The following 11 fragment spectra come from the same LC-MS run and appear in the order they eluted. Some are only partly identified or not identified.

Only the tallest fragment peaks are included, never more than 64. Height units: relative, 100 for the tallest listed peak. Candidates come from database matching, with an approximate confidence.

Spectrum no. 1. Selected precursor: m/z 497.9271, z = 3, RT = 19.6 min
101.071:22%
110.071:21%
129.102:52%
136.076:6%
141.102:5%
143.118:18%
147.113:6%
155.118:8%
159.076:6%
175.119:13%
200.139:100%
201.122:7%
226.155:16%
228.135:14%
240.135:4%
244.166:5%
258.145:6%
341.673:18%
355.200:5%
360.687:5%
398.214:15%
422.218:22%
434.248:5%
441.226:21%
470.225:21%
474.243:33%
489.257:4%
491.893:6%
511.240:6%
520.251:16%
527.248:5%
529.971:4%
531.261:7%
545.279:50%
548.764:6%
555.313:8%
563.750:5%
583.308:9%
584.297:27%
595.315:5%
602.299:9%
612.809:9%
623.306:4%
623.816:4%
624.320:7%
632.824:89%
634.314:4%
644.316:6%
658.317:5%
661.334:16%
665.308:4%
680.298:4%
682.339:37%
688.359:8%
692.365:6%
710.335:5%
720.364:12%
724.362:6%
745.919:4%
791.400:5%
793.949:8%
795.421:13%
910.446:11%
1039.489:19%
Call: [+57.0215]-AVPKEDIHAGGGGAR
Conf.: medium, 75%
Measured neutral mass: 1490.759 Da
Peak identities:
mz,ion
175.119,y1
474.243,y6
545.279,y7
682.339,y8
341.673,y8++
795.421,y9
398.214,y9++
910.446,y10
1039.489,y11
520.251,y11++
584.297,y12++
632.824,y13++
422.218,y13+++
228.135,b2
623.816,b13++
665.308,y8-NH3
511.240,y11-H2O++
101.071,a1
200.139,a2
226.155,int(PK)
240.135,int(KE-H2O)
258.145,int(KE)
355.200,int(PKE)
470.225,int(PKED)
583.308,int(PKEDI)
720.364,int(PKEDIH)
110.071,imm. H
624.320,b13++ M+1

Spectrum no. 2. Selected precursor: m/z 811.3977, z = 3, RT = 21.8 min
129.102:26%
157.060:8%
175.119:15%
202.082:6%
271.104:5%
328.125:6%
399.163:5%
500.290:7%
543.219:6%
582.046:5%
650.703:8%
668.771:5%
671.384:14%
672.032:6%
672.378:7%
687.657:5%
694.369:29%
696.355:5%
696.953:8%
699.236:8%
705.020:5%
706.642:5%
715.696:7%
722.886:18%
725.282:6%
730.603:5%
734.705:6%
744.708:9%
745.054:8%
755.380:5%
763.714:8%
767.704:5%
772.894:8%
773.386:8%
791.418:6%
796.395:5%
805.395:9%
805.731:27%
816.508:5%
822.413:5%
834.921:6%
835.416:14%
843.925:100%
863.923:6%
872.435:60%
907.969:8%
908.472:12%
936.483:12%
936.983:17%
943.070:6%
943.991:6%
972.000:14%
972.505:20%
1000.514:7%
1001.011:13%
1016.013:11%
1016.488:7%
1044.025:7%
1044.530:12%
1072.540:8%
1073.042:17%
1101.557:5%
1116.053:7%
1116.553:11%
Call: [+57.0215]-GSSGGSGAKPSDTASEATRPATLNR
Conf.: very low, 20%
Alternatives: GSSGGSGAKPSD[+57.0215]TASEATRPATLNR - very low, 10%
Measured neutral mass: 2431.171 Da
Peak identities (first sequence):
mz,ion
175.119,y1
671.384,y6
500.290,y9++
694.369,y13++
843.925,y16++
907.969,y17++
972.000,y19++
1044.025,y21++
1072.540,y22++
1116.053,y23++
773.386,y24+++
202.082,b2
834.921,y16-H2O++
835.416,y16-NH3++
271.104,b3-H2O
328.125,b4-H2O
805.395,precursor-H2O+++
908.472,y17++ M+1
972.505,y19++ M+1
1044.530,y21++ M+1
1073.042,y22++ M+1
1116.553,y23++ M+1

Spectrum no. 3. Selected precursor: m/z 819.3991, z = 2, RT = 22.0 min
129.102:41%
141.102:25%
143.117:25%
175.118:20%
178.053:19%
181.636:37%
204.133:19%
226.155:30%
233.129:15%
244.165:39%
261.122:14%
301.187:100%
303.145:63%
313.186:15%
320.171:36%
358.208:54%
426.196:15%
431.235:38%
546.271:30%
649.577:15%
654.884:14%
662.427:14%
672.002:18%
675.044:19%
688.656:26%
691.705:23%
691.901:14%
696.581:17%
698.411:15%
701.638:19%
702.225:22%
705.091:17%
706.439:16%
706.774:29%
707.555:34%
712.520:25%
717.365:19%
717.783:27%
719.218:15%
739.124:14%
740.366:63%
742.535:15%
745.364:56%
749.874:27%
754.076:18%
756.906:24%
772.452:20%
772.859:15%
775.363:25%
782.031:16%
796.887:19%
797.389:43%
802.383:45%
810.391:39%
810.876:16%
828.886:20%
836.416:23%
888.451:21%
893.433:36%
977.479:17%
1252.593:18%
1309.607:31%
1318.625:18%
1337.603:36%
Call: no reliable match
Measured neutral mass: 1636.784 Da

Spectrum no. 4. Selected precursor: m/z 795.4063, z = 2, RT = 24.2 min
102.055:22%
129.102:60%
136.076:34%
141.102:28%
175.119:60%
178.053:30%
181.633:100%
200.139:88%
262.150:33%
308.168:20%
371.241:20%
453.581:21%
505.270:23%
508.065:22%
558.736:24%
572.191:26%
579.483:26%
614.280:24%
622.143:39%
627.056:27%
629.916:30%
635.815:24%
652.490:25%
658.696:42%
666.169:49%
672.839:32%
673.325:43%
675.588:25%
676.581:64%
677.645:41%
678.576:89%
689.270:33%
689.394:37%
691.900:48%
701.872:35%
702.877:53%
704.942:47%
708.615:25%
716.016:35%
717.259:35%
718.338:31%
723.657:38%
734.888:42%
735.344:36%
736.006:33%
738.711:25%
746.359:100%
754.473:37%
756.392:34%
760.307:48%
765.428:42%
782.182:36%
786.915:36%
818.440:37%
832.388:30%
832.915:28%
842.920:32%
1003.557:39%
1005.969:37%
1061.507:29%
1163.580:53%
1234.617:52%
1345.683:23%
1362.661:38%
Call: NIQAC[+57.0215]K[+57.0215]ELAQTTR
Conf.: medium, 65%
Alternatives: NIQAC[+57.0215]KE[+57.0215]LAQTTR - very low, 5%
Measured neutral mass: 1588.798 Da
Peak identities (first sequence):
mz,ion
175.119,y1
505.270,y4
689.394,y6
818.440,y7
1003.557,y8
1163.580,y9
1234.617,y10
1362.661,y11
672.839,y11-H2O++
673.325,y11-NH3++
200.139,a2
102.055,imm. E

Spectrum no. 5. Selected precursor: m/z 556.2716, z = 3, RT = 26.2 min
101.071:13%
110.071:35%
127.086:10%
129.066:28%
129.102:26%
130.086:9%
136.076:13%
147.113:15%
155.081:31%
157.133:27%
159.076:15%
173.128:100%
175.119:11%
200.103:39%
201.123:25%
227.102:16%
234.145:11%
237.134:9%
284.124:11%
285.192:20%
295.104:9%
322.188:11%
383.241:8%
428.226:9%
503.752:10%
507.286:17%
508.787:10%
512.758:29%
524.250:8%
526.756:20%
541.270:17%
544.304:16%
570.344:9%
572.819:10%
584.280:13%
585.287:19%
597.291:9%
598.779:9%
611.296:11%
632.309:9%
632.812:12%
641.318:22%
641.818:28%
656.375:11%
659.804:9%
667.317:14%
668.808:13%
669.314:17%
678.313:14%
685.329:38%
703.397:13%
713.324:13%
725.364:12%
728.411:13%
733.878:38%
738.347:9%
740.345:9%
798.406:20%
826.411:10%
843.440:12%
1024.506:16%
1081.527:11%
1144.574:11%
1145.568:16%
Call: AGAISAS[+27.9949]GPELEGAGHSK
Conf.: fairly high, 85%
Alternatives: AGAIS[+27.9949]ASGPELEGAGHSK - very low, 5%
Molecular formula: C69H111N21O27
Intensity explained: 36%
Measured neutral mass: 1665.793 Da
Peak identities (first sequence):
mz,ion
147.113,y1
234.145,y2
428.226,y4
685.329,y7
798.406,y8
1024.506,y10
512.758,y10++
1081.527,y11
541.270,y11++
598.779,y12++
129.066,b2
200.103,b3
129.102,y1-H2O
130.086,y1-NH3
667.317,y7-H2O
503.752,y10-H2O++
668.808,y14-H2O++
101.071,a2
284.124,int(GPE)
597.291,int(PELEGA)
110.071,imm. H
669.314,y14-H2O++ M+1

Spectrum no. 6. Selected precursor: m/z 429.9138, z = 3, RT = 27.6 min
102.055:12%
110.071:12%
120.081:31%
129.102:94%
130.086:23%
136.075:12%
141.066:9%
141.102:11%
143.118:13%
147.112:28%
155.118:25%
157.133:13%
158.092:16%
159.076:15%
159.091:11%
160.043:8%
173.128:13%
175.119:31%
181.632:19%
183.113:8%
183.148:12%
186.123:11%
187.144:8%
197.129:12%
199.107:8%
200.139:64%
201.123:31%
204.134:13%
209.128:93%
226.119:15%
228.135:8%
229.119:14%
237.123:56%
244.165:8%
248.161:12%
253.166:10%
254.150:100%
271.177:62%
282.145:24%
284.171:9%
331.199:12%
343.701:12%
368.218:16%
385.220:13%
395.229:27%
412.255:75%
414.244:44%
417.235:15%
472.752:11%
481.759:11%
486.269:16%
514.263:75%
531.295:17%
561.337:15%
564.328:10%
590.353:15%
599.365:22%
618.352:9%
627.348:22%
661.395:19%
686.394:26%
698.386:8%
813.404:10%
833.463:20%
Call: [+27.9949]-VRTELADKVTK
Conf.: medium, 65%
Measured neutral mass: 1286.720 Da
Peak identities:
mz,ion
147.112,y1
248.161,y2
590.353,y5
661.395,y6
331.199,y6++
284.171,b2
385.220,b3
514.263,b4
627.348,b5
698.386,b6
813.404,b7
129.102,y1-H2O
130.086,y1-NH3
486.269,a4
102.055,imm. E

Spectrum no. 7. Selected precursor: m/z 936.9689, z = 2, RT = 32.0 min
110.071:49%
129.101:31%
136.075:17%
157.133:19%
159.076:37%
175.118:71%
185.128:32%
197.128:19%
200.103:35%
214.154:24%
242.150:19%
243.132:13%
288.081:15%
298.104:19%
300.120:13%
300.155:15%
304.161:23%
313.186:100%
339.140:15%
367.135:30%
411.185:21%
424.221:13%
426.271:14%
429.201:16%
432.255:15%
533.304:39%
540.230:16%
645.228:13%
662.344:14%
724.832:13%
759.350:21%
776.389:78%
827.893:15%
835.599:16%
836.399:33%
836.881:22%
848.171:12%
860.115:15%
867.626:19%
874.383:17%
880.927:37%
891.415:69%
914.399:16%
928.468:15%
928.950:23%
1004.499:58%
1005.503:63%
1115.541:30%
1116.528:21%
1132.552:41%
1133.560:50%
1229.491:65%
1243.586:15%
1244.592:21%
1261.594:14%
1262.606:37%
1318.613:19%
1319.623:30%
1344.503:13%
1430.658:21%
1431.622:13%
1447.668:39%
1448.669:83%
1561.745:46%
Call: IAQLE[+57.0215]EQLDNETKER
Conf.: medium, 65%
Alternatives: IAQLEE[+57.0215]QLDNETKER - very low, 10%
Measured neutral mass: 1871.923 Da
Peak identities (first sequence):
mz,ion
175.118,y1
304.161,y2
432.255,y3
533.304,y4
662.344,y5
776.389,y6
891.415,y7
1004.499,y8
1132.552,y9
1261.594,y10
1447.668,y11
185.128,b2
313.186,b3
426.271,b4
874.383,y7-NH3
1115.541,y9-NH3
1243.586,y10-H2O
836.399,y13-NH3++
157.133,a2
200.103,int(AQ)
214.154,int(QL-CO)
242.150,int(QL)
300.155,int(LE[+57.0215])
1005.503,y8 M+1
1133.560,y9 M+1
1244.592,y10-H2O M+1

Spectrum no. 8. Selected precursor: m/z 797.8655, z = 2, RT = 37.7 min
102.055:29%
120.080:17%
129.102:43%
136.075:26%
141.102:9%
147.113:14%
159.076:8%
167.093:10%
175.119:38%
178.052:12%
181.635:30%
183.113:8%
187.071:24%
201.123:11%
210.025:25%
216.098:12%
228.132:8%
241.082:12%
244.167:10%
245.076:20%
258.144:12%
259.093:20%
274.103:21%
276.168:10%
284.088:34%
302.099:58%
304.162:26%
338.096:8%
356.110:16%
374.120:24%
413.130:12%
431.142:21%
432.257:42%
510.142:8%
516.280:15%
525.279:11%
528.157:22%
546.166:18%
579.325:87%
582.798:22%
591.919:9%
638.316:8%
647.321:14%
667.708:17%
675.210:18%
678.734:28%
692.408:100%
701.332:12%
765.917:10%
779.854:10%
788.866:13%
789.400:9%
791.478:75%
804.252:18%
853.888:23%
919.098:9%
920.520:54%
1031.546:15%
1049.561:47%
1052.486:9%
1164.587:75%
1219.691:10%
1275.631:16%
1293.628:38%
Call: [+27.9949]-SGEEDEEVLFKER
Conf.: medium, 80%
Alternatives: S[+27.9949]GEEDEEVLFKER - very low, 5%
Measured neutral mass: 1593.716 Da
Peak identities (first sequence):
mz,ion
175.119,y1
304.162,y2
432.257,y3
579.325,y4
692.408,y5
791.478,y6
920.520,y7
1049.561,y8
525.279,y8++
1164.587,y9
582.798,y9++
1293.628,y10
647.321,y10++
302.099,b3
431.142,b4
546.166,b5
675.210,b6
804.252,b7
1031.546,y8-H2O
516.280,y8-H2O++
1275.631,y10-H2O
638.316,y10-H2O++
284.088,b3-H2O
413.130,b4-H2O
528.157,b5-H2O
274.103,a3
788.866,precursor-H2O++
159.076,int(GE-CO)
187.071,int(GE)
241.082,int(EE-H2O)
245.076,int(ED)
258.144,int(KE)
259.093,int(EE)
276.168,int(FK)
356.110,int(EED-H2O)
374.120,int(EED)
102.055,imm. E
120.080,imm. F

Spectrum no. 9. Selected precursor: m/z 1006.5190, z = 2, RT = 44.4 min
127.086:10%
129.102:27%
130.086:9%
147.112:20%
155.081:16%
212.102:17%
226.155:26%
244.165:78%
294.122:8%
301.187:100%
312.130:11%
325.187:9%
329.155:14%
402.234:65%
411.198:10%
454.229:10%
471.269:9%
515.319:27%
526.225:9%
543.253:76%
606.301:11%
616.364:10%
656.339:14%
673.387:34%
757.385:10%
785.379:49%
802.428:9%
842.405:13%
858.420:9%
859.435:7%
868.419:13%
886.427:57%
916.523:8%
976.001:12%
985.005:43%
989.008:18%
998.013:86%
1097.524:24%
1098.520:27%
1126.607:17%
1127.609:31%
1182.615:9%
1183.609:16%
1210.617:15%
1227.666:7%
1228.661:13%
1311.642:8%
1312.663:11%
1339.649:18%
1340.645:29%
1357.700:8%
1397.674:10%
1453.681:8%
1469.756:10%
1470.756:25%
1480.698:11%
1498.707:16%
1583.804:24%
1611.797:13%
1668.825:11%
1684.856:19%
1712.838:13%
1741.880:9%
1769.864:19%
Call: [+27.9949]-GSRVDIETPNLEGTLTGPK
Conf.: fairly high, 85%
Molecular formula: C85H142N24O32
Intensity explained: 71%
Measured neutral mass: 2011.023 Da
Peak identities:
mz,ion
147.112,y1
244.165,y2
301.187,y3
402.234,y4
515.319,y5
616.364,y6
673.387,y7
802.428,y8
1126.607,y11
1227.666,y12
329.155,b3
543.253,b5
656.339,b6
785.379,b7
886.427,b8
1097.524,b10
1210.617,b11
1339.649,b12
129.102,y1-H2O
130.086,y1-NH3
226.155,y2-H2O
312.130,b3-NH3
411.198,b4-NH3
526.225,b5-NH3
868.419,b8-H2O
1480.698,b14-NH3
757.385,a7
1182.615,a11
998.013,precursor-NH3++
127.086,int(GP-CO)
155.081,int(GP)
212.102,int(PN)
325.187,int(PNL)
454.229,int(PNLE)
1098.520,b10 M+1
1340.645,b12 M+1

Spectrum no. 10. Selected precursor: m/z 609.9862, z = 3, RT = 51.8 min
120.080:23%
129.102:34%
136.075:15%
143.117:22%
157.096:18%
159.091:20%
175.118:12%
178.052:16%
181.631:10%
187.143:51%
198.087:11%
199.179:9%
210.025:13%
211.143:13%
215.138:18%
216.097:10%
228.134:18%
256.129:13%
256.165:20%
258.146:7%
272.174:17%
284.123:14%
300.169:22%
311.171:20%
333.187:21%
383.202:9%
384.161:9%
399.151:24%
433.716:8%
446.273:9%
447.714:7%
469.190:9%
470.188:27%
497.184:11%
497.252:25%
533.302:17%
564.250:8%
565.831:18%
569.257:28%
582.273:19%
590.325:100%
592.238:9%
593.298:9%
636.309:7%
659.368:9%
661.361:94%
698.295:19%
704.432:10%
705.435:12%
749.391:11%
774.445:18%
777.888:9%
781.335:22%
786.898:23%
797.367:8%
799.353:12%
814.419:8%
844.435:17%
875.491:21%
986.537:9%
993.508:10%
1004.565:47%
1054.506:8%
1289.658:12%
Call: GVVPE[+57.0215]DAVETLAGSLGTR
Conf.: low, 40%
Alternatives: GVVPED[+57.0215]AVETLAGSLGTR - very low, 20%; GVVPEDAVE[+57.0215]TLAGSLGTR - very low, 10%
Measured neutral mass: 1826.937 Da
Peak identities (first sequence):
mz,ion
175.118,y1
333.187,y3
446.273,y4
533.302,y5
590.325,y6
661.361,y7
774.445,y8
875.491,y9
1289.658,y13
786.898,y15++
157.096,b2
256.165,b3
1054.506,b10
258.146,y5-H2O++
986.537,y10-H2O
777.888,y15-H2O++
129.102,a2
198.087,int(AGS-H2O)
216.097,int(AGS)
399.151,int(PE[+57.0215]D)
470.188,int(PE[+57.0215]DA)
569.257,int(PE[+57.0215]DAV)
698.295,int(PE[+57.0215]DAVE)

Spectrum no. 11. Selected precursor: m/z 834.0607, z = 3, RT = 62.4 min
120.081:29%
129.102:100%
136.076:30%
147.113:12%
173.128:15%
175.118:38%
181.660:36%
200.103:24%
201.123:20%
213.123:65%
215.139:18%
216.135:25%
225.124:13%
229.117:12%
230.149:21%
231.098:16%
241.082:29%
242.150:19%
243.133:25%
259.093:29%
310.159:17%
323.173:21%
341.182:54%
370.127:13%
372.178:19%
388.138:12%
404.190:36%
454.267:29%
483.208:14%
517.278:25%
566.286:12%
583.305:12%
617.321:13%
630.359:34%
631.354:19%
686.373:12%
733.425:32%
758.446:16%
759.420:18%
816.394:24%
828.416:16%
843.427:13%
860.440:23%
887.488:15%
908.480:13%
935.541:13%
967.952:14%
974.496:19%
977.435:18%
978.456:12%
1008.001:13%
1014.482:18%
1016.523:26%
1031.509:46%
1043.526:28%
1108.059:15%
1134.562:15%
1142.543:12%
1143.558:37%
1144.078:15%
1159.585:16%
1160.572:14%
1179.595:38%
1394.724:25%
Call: [+27.9949]-IAQLEEELEEEQGNTELINDR
Conf.: fairly high, 85%
Molecular formula: C103H166N28O44
Intensity explained: 35%
Measured neutral mass: 2499.160 Da
Peak identities:
mz,ion
175.118,y1
404.190,y3
517.278,y4
630.359,y5
860.440,y7
974.496,y8
1031.509,y9
1159.585,y10
213.123,b2
341.182,b3
454.267,b4
583.305,b5
843.427,y7-NH3
1014.482,y9-NH3
1142.543,y10-NH3
323.173,b3-H2O
566.286,b5-NH3
370.127,int(EEE-H2O)
372.178,int(LEE)
388.138,int(EEE)

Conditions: Derived from Mus musculus. The sample: material: keratinocytes; genotype: Cre-inducible TurboID-MAP3K1 transgenic. Proteolysis was carried out with trypsin. Peptides were fragmented with HCD and the spectra were recorded on Orbitrap Eclipse.